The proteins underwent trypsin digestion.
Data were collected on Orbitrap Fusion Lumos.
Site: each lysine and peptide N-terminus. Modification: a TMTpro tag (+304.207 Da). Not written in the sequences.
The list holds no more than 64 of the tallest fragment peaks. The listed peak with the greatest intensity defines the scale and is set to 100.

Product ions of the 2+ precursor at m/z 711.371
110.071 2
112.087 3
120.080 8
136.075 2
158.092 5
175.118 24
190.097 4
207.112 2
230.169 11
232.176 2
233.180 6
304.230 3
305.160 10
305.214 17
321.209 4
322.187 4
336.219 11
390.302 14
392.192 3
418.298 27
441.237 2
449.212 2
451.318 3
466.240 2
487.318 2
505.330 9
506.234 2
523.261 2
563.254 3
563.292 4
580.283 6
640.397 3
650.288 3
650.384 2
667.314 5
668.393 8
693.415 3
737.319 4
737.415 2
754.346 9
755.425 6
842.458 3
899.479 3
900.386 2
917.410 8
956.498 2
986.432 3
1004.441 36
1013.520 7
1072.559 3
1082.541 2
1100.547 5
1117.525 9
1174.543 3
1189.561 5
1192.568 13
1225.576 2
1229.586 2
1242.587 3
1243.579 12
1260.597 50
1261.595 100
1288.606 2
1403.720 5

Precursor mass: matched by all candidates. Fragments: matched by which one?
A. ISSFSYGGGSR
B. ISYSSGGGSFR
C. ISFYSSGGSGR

Choice B (ISYSSGGGSFR).

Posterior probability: 99%
Fragment ions:
112.087: imm(R-NH3)
120.080: imm(F)
136.075: imm(Y)
158.092: y1-NH3
175.118: y1
305.160: y2-NH3
305.214: whole tag
322.187: y2
390.302: a1
392.192: y3-NH3
418.298: b1
449.212: y4-NH3
466.240: y4
487.318: b2-H2O
505.330: b2
506.234: y5-NH3
523.261: y5
563.254: y6-NH3
580.283: y6
640.397: a3
650.288: y7-NH3
650.384: b3-H2O
667.314: y7
668.393: b3
737.319: y8-NH3
737.415: b4-H2O
754.346: y8
755.425: b4
842.458: b5
899.479: b6
900.386: y9-NH3
917.410: y9
956.498: b7
986.432: y10-H2O
1004.441: y10
1013.520: b8
1072.559: a9
1082.541: b9-H2O
1100.547: b9